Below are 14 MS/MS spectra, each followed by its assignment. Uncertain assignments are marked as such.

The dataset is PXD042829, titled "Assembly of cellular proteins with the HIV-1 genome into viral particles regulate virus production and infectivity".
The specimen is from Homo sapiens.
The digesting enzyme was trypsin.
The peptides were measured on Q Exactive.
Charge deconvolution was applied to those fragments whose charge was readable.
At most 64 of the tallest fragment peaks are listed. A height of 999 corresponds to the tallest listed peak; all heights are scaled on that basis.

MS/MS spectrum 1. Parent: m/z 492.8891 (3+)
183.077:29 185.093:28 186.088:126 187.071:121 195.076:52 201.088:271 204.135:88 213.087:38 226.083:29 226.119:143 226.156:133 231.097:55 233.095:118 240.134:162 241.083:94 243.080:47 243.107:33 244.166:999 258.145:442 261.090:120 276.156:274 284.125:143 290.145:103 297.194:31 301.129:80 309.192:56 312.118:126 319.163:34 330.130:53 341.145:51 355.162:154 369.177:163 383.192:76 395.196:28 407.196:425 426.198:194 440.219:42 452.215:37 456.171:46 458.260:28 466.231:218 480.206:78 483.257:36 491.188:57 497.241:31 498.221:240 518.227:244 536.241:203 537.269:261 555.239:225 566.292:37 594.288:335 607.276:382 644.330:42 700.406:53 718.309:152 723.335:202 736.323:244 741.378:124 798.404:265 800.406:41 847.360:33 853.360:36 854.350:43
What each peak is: 183.077 -> int. EA-H2O; 185.093 -> b3-H2O++; 187.071 -> int. GE; 201.088 -> int. EA; 226.119 -> int. PAG; 226.156 -> int. KP; 231.097 -> a2; 233.095 -> int. EM-CO; 241.083 -> b2-H2O; 243.080 -> int. EM-H2O; 258.145 -> y2-H2O; 261.090 -> int. EM; 276.156 -> y2; 297.194 -> int. KPA; 312.118 -> int. EEA-H2O; 330.130 -> int. EEA; 355.162 -> int. PAGE; 369.177 -> b3-H2O; 407.196 -> y3; 466.231 -> b4-H2O; 518.227 -> y4-H2O; 536.241 -> y4; 537.269 -> b5-H2O; 555.239 -> int. PAGEEA; 594.288 -> b6-H2O; 607.276 -> y5; 718.309 -> y6-H2O; 723.335 -> b7-H2O; 736.323 -> y6; 847.360 -> y7-H2O; 853.360 -> b8-NH3
ID: EEKPAGEEAEMEK (confidence 90%)
Mods: none
Chemical formula: C60H97N15O26S
Mass error: +0.3 ppm
Intensity explained: 61%
Bonds covered: 5 of 12
Taxon: Homo sapiens
Residues the ladder does not order: E1-E7, E12-K13

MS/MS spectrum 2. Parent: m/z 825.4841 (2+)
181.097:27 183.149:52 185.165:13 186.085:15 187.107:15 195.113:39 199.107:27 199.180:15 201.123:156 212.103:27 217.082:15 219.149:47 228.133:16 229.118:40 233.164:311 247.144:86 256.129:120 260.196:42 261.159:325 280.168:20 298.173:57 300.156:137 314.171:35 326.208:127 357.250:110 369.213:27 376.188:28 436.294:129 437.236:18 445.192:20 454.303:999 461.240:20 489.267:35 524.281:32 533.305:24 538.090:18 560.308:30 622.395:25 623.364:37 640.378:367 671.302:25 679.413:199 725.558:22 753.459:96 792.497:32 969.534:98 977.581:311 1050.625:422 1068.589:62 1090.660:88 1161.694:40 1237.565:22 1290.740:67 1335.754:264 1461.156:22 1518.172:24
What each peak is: 186.085 -> int. GQ; 195.113 -> int. PP; 201.123 -> int. VE-CO; 219.149 -> int. FV-CO; 229.118 -> int. VE; 233.164 -> a2; 247.144 -> int. FV; 260.196 -> y2; 261.159 -> b2; 300.156 -> int. VEA; 314.171 -> int. EAL; 357.250 -> y3; 376.188 -> int. FVE; 436.294 -> y4-H2O; 454.303 -> y4; 489.267 -> b4; 560.308 -> b5; 622.395 -> y6; 679.413 -> y7; 792.497 -> y8; 977.581 -> y10; 1090.660 -> y11; 1161.694 -> y12; 1290.740 -> y13
ID: LFVEALGQIGPAPPLK (confidence 99%)
Mods: none
Chemical formula: C79H128N18O20
Mass error: -1.0 ppm
Intensity explained: 61%
Bonds covered: 11 of 15
Taxon: Homo sapiens
Residues the ladder does not order: L1-F2, G7-Q8, P11-A12, L15-K16

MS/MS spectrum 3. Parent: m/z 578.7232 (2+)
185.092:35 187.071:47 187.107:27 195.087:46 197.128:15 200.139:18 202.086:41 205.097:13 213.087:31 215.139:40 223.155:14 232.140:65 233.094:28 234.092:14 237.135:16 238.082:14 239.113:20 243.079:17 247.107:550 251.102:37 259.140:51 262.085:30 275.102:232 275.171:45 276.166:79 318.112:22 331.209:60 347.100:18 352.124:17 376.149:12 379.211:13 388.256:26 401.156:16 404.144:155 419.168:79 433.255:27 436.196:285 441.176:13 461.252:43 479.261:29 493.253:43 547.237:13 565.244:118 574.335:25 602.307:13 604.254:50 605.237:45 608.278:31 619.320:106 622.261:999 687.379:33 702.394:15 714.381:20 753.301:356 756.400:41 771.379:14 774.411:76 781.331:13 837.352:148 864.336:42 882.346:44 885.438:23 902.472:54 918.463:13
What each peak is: 187.071 -> int. GE; 234.092 -> int. C[Carbamidomethyl]T-CO; 247.107 -> a2; 259.140 -> y2-NH3; 262.085 -> int. C[Carbamidomethyl]T; 275.102 -> b2; 276.166 -> y2; 318.112 -> int. EMG; 347.100 -> int. GEC[Carbamidomethyl]; 376.149 -> a3; 404.144 -> b3; 419.168 -> y3-NH3; 436.196 -> y3; 565.244 -> y4; 604.254 -> y5-H2O; 605.237 -> y5-NH3; 622.261 -> y5; 753.301 -> y6; 864.336 -> y7-H2O; 882.346 -> y7
ID: [Gln->pyro-Glu]-QYEMGEC[Carbamidomethyl]TR (confidence 99%)
Mods: cyclisation to pyroglutamate on the N-terminus and carbamidomethylation on C7
Chemical formula: C46H69N13O18S2
Mass error: -0.6 ppm
Intensity explained: 69%
Bonds covered: 6 of 8
Residues the ladder does not order: Q1-Y2, T8-R9

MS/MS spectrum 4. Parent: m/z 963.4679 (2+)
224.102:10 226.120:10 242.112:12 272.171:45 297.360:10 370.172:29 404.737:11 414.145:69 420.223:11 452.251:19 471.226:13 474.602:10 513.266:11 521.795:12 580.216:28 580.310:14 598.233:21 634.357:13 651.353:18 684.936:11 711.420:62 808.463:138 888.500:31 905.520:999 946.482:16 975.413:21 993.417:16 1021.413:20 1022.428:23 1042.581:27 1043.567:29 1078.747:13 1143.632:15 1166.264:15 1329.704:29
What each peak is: 224.102 -> int. GPS-H2O; 226.120 -> int. PQ; 242.112 -> int. GPS; 272.171 -> y2; 370.172 -> int. PSGQ; 414.145 -> b4; 420.223 -> int. PPPQ; 521.795 -> y9++; 580.216 -> b6-H2O; 598.233 -> b6; 634.357 -> int. PPPQTL; 711.420 -> y6; 808.463 -> y7; 888.500 -> y8-NH3; 905.520 -> y8; 993.417 -> a10; 1021.413 -> b10; 1042.581 -> y9; 1143.632 -> y10
ID: [Gln->pyro-Glu]-QNMGPSGQTHPPPQTLPR (confidence 90%)
Mods: cyclisation to pyroglutamate on the N-terminus
Chemical formula: C82H128N26O26S
Mass error: -0.1 ppm
Intensity explained: 86%
Bonds covered: 8 of 17
Taxon: Homo sapiens
Residues the ladder does not order: Q1-G4, P5-S6, G7-Q8, P13-L16, P17-R18

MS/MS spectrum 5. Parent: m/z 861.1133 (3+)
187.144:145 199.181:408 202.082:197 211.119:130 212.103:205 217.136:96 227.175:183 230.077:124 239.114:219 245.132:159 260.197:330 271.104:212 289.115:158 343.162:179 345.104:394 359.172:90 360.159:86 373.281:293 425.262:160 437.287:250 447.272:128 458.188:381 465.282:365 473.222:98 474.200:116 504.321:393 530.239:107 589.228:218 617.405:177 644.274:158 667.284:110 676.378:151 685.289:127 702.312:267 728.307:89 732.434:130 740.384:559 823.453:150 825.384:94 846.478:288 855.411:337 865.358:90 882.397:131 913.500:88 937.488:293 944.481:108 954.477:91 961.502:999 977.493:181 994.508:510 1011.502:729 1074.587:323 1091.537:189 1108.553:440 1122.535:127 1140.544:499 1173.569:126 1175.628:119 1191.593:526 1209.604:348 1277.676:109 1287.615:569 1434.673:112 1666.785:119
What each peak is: 855.411 -> b7; 937.488 -> y17++; 1191.593 -> y21++
ID: AKHDQQFHSLKPISGFITGDQAR (confidence 60%)

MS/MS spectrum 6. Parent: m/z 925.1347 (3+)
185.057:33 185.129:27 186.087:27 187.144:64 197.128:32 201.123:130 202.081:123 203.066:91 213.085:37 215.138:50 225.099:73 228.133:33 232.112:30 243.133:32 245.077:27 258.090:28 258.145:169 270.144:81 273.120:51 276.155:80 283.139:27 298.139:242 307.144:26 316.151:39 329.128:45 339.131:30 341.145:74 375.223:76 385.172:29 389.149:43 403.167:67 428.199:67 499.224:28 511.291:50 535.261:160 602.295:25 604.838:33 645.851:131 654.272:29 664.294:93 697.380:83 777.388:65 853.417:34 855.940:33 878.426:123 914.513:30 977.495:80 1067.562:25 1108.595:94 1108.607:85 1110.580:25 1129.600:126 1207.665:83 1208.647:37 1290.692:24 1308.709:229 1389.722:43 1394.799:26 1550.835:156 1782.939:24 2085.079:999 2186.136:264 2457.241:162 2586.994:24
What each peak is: 185.057 -> b2-H2O; 186.087 -> int. NA; 187.144 -> int. TL-CO; 197.128 -> int. TL-H2O; 201.123 -> int. SL; 202.081 -> int. SN; 203.066 -> b2; 215.138 -> int. TL; 228.133 -> int. GAV; 243.133 -> int. LE; 258.090 -> int. PC[Carbamidomethyl]; 258.145 -> y2-H2O; 270.144 -> int. ATP; 273.120 -> int. SNA; 276.155 -> y2; 298.139 -> b3-H2O; 316.151 -> b3; 329.128 -> int. PC[Carbamidomethyl]A; 375.223 -> y3; 385.172 -> b4-H2O; 389.149 -> int. EC[Carbamidomethyl]V; 403.167 -> int. LEC[Carbamidomethyl]; 428.199 -> int. PC[Carbamidomethyl]AV; 511.291 -> int. PSGAVV; 535.261 -> y4; 664.294 -> y5; 697.380 -> int. PC[Carbamidomethyl]AVLR; 777.388 -> y6; 878.426 -> y7; 914.513 -> y17++; 977.495 -> y8; 1129.600 -> y10-H2O; 2085.079 -> y19; 2186.136 -> y20
ID: DSLSNATPC[Carbamidomethyl]AVLRPSGAVVTLEC[Carbamidomethyl]VEK (confidence 90%)
Mods: carbamidomethylation on C9 and carbamidomethylation on C23
Chemical formula: C116H197N33O41S2
Mass error: +1.3 ppm
Intensity explained: 69%
Bonds covered: 12 of 25
Taxon: Homo sapiens
Residues the ladder does not order: D1-S2, S4-A6, P8-C9, A10-V18, E25-K26

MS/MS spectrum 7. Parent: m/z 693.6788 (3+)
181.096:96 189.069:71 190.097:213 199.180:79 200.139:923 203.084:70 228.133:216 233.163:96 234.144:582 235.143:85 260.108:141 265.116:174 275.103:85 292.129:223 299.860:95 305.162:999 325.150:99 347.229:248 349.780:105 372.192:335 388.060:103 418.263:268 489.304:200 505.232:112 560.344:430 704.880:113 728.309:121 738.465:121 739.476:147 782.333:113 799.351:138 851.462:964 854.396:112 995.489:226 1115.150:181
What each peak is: 189.069 -> int. MG; 200.139 -> a2; 203.084 -> int. AM; 228.133 -> b2; 234.144 -> y2; 260.108 -> int. AMG; 292.129 -> int. YQ; 325.150 -> b3-NH3; 347.229 -> y3; 418.263 -> y4; 489.304 -> y5; 560.344 -> y6; 728.309 -> b7; 782.333 -> b8-NH3; 799.351 -> b8; 851.462 -> y8
ID: NINADEAAAMGAVYQAAALSK (confidence 90%)
Mods: none
Chemical formula: C88H143N25O31S
Mass error: +2.1 ppm
Intensity explained: 58%
Bonds covered: 9 of 20
Taxon: Homo sapiens
Residues the ladder does not order: N1-I2, N3-A7, A9-V13, Y14-Q15, S20-K21

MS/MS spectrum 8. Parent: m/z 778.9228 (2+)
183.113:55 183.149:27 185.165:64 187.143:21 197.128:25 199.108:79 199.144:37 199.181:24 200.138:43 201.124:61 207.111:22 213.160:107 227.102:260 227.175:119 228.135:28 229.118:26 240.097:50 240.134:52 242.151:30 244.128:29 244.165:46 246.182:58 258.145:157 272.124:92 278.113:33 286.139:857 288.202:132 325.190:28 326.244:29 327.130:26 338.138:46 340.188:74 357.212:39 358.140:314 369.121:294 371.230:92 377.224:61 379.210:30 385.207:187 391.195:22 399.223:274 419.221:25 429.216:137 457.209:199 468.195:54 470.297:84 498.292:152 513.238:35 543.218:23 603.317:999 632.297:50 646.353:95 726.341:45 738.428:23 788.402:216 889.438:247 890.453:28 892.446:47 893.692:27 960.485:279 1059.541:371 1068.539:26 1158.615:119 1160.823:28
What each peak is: 185.165 -> int. LV-CO; 199.108 -> int. PE-CO; 199.144 -> int. VV; 199.181 -> int. IL-CO; 201.124 -> int. DI-CO; 213.160 -> int. LV; 227.102 -> int. PE; 227.175 -> int. IL; 229.118 -> int. DI; 246.182 -> y2; 258.145 -> a3; 286.139 -> b3; 326.244 -> int. ILV; 371.230 -> a4; 377.224 -> y3; 399.223 -> b4; 457.209 -> int. PEMV; 470.297 -> a5; 498.292 -> b5; 603.317 -> y5; 788.402 -> y7; 889.438 -> y8; 960.485 -> y9; 1059.541 -> y10; 1158.615 -> y11
ID: GDILVVATGQPEMVK (confidence 99%)
Mods: none
Chemical formula: C68H117N17O22S
Mass error: +2.0 ppm
Intensity explained: 68%
Bonds covered: 9 of 14
Taxon: Homo sapiens
Residues the ladder does not order: G1-I3, G9-Q10, P11-E12, V14-K15

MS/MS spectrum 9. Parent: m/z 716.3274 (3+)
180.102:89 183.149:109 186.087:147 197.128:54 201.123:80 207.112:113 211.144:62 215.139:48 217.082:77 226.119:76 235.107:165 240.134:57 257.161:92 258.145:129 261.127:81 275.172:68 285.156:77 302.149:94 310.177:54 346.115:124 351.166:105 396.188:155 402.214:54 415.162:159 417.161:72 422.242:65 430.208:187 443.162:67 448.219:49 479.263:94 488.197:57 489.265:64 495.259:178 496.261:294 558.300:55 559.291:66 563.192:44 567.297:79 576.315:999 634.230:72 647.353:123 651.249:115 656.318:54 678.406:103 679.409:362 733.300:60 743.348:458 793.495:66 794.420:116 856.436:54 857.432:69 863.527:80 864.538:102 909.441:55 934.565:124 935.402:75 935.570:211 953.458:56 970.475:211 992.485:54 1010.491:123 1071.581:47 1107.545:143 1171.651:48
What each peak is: 207.112 -> a2; 226.119 -> int. APG; 235.107 -> b2; 240.134 -> y4++; 257.161 -> y2-H2O; 258.145 -> y2-NH3; 275.172 -> y2; 285.156 -> int. NAV; 302.149 -> int. PGF; 346.115 -> int. AC[Carbamidomethyl]N; 422.242 -> y3; 430.208 -> int. PGFQ; 479.263 -> y4; 559.291 -> y5-NH3; 563.192 -> b5-NH3; 576.315 -> y5; 634.230 -> b6-NH3; 647.353 -> y6; 651.249 -> b6; 733.300 -> b7-NH3; 794.420 -> y7; 909.441 -> y8; 935.402 -> b9; 992.485 -> y9-H2O; 1010.491 -> y9
ID: YAAC[Carbamidomethyl]NAVGQMATDFAPGFQK (confidence 99%)
Mods: carbamidomethylation on C4
Chemical formula: C94H139N25O29S2
Mass error: -0.4 ppm
Intensity explained: 43%
Bonds covered: 11 of 19
Taxon: Homo sapiens
Residues the ladder does not order: Y1-A2, A3-A6, V7-Q9, M10-A11, Q19-K20

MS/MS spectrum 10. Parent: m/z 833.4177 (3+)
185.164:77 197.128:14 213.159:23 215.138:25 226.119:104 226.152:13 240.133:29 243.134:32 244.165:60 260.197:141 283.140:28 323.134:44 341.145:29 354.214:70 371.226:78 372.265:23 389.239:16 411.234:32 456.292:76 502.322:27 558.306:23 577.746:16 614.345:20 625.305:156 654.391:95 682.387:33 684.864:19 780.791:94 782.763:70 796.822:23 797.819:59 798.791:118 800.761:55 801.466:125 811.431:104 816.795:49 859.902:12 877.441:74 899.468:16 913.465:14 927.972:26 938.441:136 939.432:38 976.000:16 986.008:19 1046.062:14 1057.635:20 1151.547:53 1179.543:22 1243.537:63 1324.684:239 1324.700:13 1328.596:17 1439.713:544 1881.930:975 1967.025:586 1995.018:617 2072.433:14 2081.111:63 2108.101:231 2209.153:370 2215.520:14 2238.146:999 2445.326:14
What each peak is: 244.165 -> y2; 323.134 -> b3-H2O; 341.145 -> b3; 372.265 -> y3; 577.746 -> b10-H2O++; 625.305 -> b5; 654.391 -> y6; 801.466 -> y7; 938.441 -> b8; 1179.543 -> b11-CH4SO; 1243.537 -> b11
ID: [Gln->pyro-Glu]-QTQQRPTDM[Oxidation]SALNNLFGPQKPK (confidence 90%)
Mods: cyclisation to pyroglutamate on the N-terminus and oxidation on M9
Chemical formula: C107H172N32O35S
Mass error: -2.8 ppm
Intensity explained: 11%
Bonds covered: 8 of 21
Taxon: Homo sapiens
Residues the ladder does not order: Q1-Q3, Q4-R5, P6-D8, M9-A11, L12-L15, G17-Q19, P21-K22

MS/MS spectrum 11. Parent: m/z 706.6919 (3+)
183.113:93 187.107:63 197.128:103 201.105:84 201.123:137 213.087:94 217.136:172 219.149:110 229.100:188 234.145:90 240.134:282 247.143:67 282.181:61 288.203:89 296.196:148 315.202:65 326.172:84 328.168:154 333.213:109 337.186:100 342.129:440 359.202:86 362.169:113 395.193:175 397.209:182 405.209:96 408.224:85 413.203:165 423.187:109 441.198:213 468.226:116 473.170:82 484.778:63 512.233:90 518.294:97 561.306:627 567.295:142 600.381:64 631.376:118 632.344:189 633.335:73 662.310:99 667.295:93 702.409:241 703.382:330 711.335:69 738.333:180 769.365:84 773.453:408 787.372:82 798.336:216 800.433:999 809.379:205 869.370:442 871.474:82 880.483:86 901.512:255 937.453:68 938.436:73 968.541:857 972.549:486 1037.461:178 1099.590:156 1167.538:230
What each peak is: 201.105 -> a2; 229.100 -> b2; 234.145 -> y2; 240.134 -> int. APA; 282.181 -> int. PAL; 315.202 -> y3-H2O; 326.172 -> int. EPV; 328.168 -> int. PMV; 333.213 -> y3; 337.186 -> int. PAPA; 342.129 -> int. PDE; 397.209 -> int. PVEA; 408.224 -> int. PAPAA; 441.198 -> int. DEPV; 468.226 -> int. PAAPM; 473.170 -> b4; 561.306 -> y5; 567.295 -> int. PAAPMV; 632.344 -> y6; 667.295 -> int. PDEPVE; 703.382 -> y7; 798.336 -> b7; 800.433 -> y8; 869.370 -> b8; 871.474 -> y9; 1037.461 -> b10
ID: MPDEPVEAPALPAPAAPMVSK (confidence 99%)
Mods: none
Chemical formula: C94H152N22O29S2
Mass error: +0.1 ppm
Intensity explained: 49%
Bonds covered: 12 of 20
Taxon: Homo sapiens
Residues the ladder does not order: M1-P2, D3-E4, P5-E7, P9-A10, L11-P12, P17-M18, S20-K21

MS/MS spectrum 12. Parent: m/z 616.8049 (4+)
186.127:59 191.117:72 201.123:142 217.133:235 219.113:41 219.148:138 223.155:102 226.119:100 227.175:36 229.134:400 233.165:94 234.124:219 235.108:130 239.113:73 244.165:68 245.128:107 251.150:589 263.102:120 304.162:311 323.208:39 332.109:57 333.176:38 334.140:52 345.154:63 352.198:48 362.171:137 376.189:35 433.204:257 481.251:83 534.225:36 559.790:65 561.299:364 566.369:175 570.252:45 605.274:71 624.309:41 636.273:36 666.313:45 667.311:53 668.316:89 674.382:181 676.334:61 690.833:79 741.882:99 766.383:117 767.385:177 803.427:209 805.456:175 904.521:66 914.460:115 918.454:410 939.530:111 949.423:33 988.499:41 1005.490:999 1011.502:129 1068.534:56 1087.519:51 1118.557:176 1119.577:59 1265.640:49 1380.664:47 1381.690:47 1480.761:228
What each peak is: 186.127 -> b2; 559.790 -> b11++; 624.309 -> b12-H2O++; 1005.490 -> b10; 1118.557 -> b11; 1265.640 -> b12
ID: KGHIENPGDGLFAPLPTYSYC[Carbamidomethyl]K (confidence 60%)

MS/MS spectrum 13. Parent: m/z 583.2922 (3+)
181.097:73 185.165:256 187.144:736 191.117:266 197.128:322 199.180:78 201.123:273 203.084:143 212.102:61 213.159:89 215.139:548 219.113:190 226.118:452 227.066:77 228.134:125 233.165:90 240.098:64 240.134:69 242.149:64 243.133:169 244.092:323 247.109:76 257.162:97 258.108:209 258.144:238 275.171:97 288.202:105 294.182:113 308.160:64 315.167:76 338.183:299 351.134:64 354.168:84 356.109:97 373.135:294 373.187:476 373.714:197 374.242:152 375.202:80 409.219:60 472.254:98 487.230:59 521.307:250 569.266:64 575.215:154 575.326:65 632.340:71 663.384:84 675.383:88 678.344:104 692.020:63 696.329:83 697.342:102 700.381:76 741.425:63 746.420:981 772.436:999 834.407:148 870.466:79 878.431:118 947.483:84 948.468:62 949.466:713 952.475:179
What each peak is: 203.084 -> b2; 257.162 -> y2-H2O; 258.144 -> y2-NH3; 275.171 -> y2; 373.714 -> y6++; 374.242 -> y3; 521.307 -> y4; 575.215 -> b5; 632.340 -> y5-NH3; 746.420 -> y6
ID: AMDQEITVNPQFVQK (confidence 90%)
Mods: none
Chemical formula: C76H122N20O25S
Mass error: -3.6 ppm
Intensity explained: 20%
Bonds covered: 6 of 14
Taxon: Homo sapiens
Residues the ladder does not order: A1-M2, D3-E5, I6-N9, P10-Q11, Q14-K15

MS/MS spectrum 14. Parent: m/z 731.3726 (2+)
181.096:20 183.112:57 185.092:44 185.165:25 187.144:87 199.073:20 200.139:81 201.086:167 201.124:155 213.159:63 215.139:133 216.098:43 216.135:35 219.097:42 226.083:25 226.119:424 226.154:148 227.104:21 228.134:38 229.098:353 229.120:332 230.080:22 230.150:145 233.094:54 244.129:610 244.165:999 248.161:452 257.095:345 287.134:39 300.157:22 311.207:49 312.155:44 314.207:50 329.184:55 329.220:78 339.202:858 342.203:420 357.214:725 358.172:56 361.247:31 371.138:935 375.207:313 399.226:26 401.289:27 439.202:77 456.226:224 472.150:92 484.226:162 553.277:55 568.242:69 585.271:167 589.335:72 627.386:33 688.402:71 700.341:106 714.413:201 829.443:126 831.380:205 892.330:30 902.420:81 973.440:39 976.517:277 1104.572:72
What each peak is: 287.134 -> b3; 358.172 -> b4; 401.289 -> y3; 627.386 -> y5; 714.413 -> y6; 829.443 -> y7; 976.517 -> y8; 1104.572 -> y9
ID: ATNAQFDSPEILR (confidence 90%)
Mods: none
Chemical formula: C63H100N18O22
Mass error: +3.2 ppm
Intensity explained: 8%
Bonds covered: 7 of 12
Taxon: Homo sapiens
Residues the ladder does not order: A1-N3, P9-E10, I11-R13